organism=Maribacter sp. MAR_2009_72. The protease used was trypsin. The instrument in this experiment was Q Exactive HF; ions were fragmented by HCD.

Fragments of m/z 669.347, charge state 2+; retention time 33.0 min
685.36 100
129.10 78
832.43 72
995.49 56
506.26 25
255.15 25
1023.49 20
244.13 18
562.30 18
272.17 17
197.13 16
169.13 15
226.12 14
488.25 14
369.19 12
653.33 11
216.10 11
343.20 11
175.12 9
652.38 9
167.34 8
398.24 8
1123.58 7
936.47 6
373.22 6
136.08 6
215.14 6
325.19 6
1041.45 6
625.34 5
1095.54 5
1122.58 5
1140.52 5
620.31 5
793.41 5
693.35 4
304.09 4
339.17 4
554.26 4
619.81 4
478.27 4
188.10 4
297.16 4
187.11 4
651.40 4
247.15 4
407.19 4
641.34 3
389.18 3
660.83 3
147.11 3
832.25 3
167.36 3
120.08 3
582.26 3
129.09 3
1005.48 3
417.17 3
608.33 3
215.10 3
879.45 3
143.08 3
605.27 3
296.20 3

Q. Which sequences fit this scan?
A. VDKYFPNTPTR - strong

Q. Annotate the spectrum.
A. y1 (175.12), y3 (373.22), y6 (685.36), y7 (832.43), y8 (995.49), y9 (1123.58), y9(2+) (562.30), y10(2+) (619.81), b2 (215.10), b3 (343.20), b4 (506.26), b5 (653.33), b3-18 (325.19), b4-18 (488.25), a2 (187.11), a4 (478.27), a5 (625.34), p-17(2+) (660.83), internal NT-28 (188.10), internal NT (216.10), internal DK (244.13), internal DKY (407.19), internal DKYF (554.26), imm F (120.08), imm Y (136.08), y10(2+) isotope (620.31)

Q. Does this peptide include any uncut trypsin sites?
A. Cleavage was missed after K3, for a total of 1.

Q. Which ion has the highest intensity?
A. Assignment for m/z 685.36: y6, i.e. the last 6 residues (PNTPTR), charge 1+.

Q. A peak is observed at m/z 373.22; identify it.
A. The ion y3 accounts for m/z 373.22: the last 3 residues (PTR), charge 1+.